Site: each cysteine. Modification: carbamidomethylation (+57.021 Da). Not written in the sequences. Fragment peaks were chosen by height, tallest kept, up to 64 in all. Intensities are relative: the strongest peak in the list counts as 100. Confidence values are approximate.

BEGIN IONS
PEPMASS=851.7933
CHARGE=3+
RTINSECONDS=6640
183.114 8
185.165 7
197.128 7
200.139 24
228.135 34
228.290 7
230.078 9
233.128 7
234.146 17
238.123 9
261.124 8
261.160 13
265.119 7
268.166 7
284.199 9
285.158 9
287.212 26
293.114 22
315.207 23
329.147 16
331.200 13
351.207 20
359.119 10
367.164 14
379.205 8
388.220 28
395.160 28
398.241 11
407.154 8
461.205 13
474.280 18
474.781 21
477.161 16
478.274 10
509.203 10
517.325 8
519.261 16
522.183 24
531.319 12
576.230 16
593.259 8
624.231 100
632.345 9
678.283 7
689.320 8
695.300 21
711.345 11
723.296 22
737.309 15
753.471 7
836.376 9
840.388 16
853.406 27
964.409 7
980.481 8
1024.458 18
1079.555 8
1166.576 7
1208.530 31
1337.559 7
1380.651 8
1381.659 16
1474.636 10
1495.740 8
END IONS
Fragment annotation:
388.22: y4
474.78: b9^2 isotope
474.28: b9^2
234.15: y2
519.26: y5
331.20: y3
632.35: y6
1079.56: y20^2
1380.65: y13
753.47: b7
Likeliest peptide: KPVALLMHGLLGSADDW(+3.99)LLMGPSK
Confidence: 35%
Alternatives: another sequence or form (confidence 65%)

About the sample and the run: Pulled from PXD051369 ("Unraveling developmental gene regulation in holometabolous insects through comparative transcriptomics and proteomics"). Species sampled: Bombyx mori. Recorded for this sample: material: whole animal; time: egg, freshly laid (white); stage: egg. Peptides were generated by digestion with trypsin. The spectra come from Orbitrap Exploris 480, and fragmentation was by HCD.